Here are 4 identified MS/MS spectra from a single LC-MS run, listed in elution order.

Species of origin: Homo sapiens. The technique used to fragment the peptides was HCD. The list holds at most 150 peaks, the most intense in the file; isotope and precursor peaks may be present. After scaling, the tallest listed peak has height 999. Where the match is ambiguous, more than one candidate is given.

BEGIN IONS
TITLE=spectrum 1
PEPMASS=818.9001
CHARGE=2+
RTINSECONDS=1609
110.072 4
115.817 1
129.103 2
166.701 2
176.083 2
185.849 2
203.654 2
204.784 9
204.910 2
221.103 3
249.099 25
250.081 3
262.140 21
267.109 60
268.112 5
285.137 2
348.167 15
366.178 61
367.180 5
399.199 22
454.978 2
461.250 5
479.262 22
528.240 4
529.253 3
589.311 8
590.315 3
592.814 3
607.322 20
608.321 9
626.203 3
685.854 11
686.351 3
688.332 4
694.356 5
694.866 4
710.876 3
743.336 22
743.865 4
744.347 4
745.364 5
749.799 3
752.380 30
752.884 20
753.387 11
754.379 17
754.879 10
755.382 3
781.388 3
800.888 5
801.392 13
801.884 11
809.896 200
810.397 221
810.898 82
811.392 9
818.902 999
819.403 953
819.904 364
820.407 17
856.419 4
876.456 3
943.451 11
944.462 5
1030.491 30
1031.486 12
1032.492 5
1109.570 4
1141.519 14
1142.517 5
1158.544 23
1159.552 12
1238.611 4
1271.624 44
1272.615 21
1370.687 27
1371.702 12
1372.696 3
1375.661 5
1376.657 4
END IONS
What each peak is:
ion	m/z
y2 +KD	262.140
y3 +H	399.199
y4 +E	528.240
y6 +SQ	743.336
y7 +L	856.419
y8 +S	943.451
y9 +S	1030.491
y10 +Q	1158.544
y11 +L	1271.624
y12 +V	1370.687
y12^2	685.854
y13^2 +H	754.379
b2 +EH	267.109
b3 +V	366.178
b4 +L	479.262
b5 +Q	607.322
b6 +S	694.356
b7 +S	781.388
b10 +LSQ	1109.570
b11 +E	1238.611
b12 +H	1375.661
b12^2	688.332
b13^2 +K	752.380
y10-NH3	1141.519
y13-H2O^2	745.364
b2-H2O	249.099
b3-H2O	348.167
b4-H2O	461.250
b5-H2O	589.311
b8-H2O	876.456
b13-NH3^2	743.865
a7	753.387
precursor-H2O^2	809.896
precursor-NH3^2	810.397
precursor^2	818.902
H immonium	110.072
b2 isotope	268.112
b3 isotope	367.180
b5-H2O isotope	590.315
b5 isotope	608.321
y12^2 isotope	686.351
b13^2 isotope	752.884
y13^2 isotope	754.879
y13^2 2nd isotope	755.382
precursor-NH3^2 isotope	810.898
precursor^2 isotope	819.403
precursor^2 2nd isotope	819.904
precursor^2 3rd isotope	820.407
y8 isotope	944.462
y9 isotope	1031.486
y9 2nd isotope	1032.492
y10-NH3 isotope	1142.517
y10 isotope	1159.552
y12 isotope	1371.702
y12 2nd isotope	1372.696
b12 isotope	1376.657
Call: EHVLQSSLSQEHKD
Confidence: very strong
Precursor mass error: +0.2 ppm | From protein: DNA-binding protein RFX5 (RFX5, P48382) | Species: Homo sapiens | Neutral mass: 1635.786 Da | Residues the ladder does not order: S9-Q10

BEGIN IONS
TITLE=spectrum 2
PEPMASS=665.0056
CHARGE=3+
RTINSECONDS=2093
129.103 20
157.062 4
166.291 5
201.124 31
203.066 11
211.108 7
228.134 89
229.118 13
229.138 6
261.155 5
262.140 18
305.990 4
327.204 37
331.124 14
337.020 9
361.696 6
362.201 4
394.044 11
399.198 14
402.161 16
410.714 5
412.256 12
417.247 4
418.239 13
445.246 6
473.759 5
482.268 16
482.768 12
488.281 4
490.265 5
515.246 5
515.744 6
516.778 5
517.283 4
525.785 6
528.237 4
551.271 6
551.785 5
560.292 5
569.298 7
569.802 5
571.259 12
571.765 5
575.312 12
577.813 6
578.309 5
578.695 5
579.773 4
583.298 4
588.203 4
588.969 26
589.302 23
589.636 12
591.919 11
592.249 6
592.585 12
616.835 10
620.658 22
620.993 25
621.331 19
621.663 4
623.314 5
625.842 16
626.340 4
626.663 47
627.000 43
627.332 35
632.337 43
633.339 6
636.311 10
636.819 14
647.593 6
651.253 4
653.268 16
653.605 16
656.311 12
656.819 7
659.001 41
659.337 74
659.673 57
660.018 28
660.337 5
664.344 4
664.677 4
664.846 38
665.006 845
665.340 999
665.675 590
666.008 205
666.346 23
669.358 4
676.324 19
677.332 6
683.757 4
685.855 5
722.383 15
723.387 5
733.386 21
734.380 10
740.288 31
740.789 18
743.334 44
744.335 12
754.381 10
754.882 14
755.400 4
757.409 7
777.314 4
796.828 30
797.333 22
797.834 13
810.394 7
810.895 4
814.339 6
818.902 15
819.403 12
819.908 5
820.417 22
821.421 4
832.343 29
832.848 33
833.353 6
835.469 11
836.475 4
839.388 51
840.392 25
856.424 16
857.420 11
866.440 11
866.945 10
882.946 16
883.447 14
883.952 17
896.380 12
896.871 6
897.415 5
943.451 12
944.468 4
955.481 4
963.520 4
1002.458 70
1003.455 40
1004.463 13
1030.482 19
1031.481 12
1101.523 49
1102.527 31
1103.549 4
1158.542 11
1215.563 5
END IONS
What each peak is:
ion	m/z
y2 +KD	262.140
y3 +H	399.198
y4 +E	528.237
y6 +SQ	743.334
y7 +L	856.424
y8 +S	943.451
y9 +S	1030.482
y9^2	515.744
y10 +Q	1158.542
y10^2	579.773
y11^2 +L	636.311
y12^2 +V	685.855
y13^2 +H	754.381
y14^2 +E	818.902
y15^2 +K	882.946
y15^3	588.969
y16^3 +L	626.663
b2 +DL	229.118
b5 +KEH	623.314
b6 +V	722.383
b6^2	361.696
b7 +L	835.469
b7^2	418.239
b8 +Q	963.520
b8^2	482.268
b9^2 +S	525.785
b10^2 +S	569.298
b11^2 +L	625.842
b12^2 +S	669.358
b13^2 +Q	733.386
b15^2 +EH	866.440
y7-NH3	839.388
y10-NH3^2	571.259
y14-NH3^2	810.394
b2-H2O	211.108
b8-NH3^2	473.759
b9-H2O^2	516.778
b10-H2O^2	560.292
b11-H2O^2	616.835
a2	201.124
precursor-H2O^3	659.001
precursor-NH3^3	659.337
precursor^3	665.006
b6^2 isotope	362.201
b8^2 isotope	482.768
b9-H2O^2 isotope	517.283
b10^2 isotope	569.802
y10-NH3^2 isotope	571.765
y15^3 isotope	589.302
y15^3 2nd isotope	589.636
b11^2 isotope	626.340
y16^3 isotope	627.000
y16^3 2nd isotope	627.332
precursor-NH3^3 isotope	659.673
precursor^3 isotope	665.340
precursor^3 2nd isotope	665.675
precursor^3 3rd isotope	666.008
b6 isotope	723.387
y6 isotope	744.335
y13^2 isotope	754.882
y14-NH3^2 isotope	810.895
y14^2 isotope	819.403
y14^2 2nd isotope	819.908
b7 isotope	836.475
y7-NH3 isotope	840.392
y7 isotope	857.420
b15^2 isotope	866.945
y15^2 isotope	883.447
y15^2 2nd isotope	883.952
y9 isotope	1031.481
Call: DLKEHVLQSSLSQEHKD
Confidence: very strong
Precursor mass error: +1.9 ppm | From protein: DNA-binding protein RFX5 (RFX5, P48382) | Species: Homo sapiens | Neutral mass: 1991.995 Da | Residues the ladder does not order: K16-D17

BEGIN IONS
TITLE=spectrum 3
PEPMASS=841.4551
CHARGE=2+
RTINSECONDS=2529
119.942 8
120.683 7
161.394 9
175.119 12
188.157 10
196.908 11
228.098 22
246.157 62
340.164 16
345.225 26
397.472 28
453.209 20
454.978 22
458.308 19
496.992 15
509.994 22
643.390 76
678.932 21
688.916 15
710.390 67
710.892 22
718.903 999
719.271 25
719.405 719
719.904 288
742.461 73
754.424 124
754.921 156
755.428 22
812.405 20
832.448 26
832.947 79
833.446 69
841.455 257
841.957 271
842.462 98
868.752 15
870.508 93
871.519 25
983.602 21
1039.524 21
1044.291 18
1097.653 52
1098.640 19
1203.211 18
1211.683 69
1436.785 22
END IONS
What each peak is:
ion	m/z
y1 +R	175.119
y2 +A	246.157
y3 +V	345.225
y4 +L	458.308
y6 +NA	643.390
y7 +V	742.461
y8 +Q	870.508
y9 +L	983.602
y10 +N	1097.653
y11 +N	1211.683
y14 +PGA	1436.785
y14^2	718.903
y15^2 +A	754.424
b11	1039.524
y14-NH3^2	710.390
b3-H2O	228.098
b6-H2O	453.209
precursor-H2O^2	832.448
precursor-NH3^2	832.947
precursor^2	841.455
internal PGAN	340.164
y14-NH3^2 isotope	710.892
y14^2 isotope	719.405
y14^2 2nd isotope	719.904
y15^2 isotope	754.921
y15^2 2nd isotope	755.428
precursor-NH3^2 isotope	833.446
precursor^2 isotope	841.957
precursor^2 2nd isotope	842.462
y8 isotope	871.519
Call: SSAPGANNLQVNALVAR
Confidence: very strong
Precursor mass error: +2.9 ppm | From protein: DNA-binding protein RFX5 (RFX5, P48382) | Species: Homo sapiens | Neutral mass: 1680.896 Da | Residues the ladder does not order: P4-A6, N12-A13

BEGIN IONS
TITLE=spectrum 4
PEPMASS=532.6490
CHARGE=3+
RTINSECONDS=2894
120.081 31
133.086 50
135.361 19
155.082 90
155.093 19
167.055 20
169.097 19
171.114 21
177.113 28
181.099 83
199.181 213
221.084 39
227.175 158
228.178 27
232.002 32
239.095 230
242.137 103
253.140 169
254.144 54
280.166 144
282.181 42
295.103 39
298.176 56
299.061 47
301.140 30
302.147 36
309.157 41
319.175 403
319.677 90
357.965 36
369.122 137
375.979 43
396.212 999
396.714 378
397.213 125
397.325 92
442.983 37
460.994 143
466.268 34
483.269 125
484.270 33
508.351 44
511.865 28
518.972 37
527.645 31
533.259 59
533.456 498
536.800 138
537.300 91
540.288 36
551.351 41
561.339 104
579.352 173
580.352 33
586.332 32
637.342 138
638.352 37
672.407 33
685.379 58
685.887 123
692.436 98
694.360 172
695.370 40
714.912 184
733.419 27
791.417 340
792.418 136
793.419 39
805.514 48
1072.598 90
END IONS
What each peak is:
ion	m/z
y5	483.269
y5^2	242.137
y6 +G	540.288
y7 +P	637.342
y7^2	319.175
y8 +G	694.360
y9 +P	791.417
y9^2	396.212
y12 +PAL	1072.598
y12^2	536.800
y13^2 +V	586.332
y15^2 +PT	685.379
b2 +IL	227.175
b7	692.436
b8 +L	805.514
y16-NH3^2	733.419
a2	199.181
internal PG	155.082
internal PA	169.097
internal PTV-H2O	280.166
internal PAL	282.181
internal PTV	298.176
internal PGPG	309.157
internal PTVPA	466.268
internal PTVPAL	579.352
b2 isotope	228.178
y7^2 isotope	319.677
y9^2 isotope	396.714
y9^2 2nd isotope	397.213
y5 isotope	484.270
y12^2 isotope	537.300
internal PTVPAL isotope	580.352
y7 isotope	638.352
y8 isotope	695.370
y9 isotope	792.418
y9 2nd isotope	793.419
Call: ILPTVPALPGPGPGPGR
Confidence: very strong
Precursor mass error: +3.5 ppm | From protein: DNA-binding protein RFX5 (RFX5, P48382) | Species: Homo sapiens | Neutral mass: 1594.925 Da | Residues the ladder does not order: P3-T4, P6-A7, P13-R17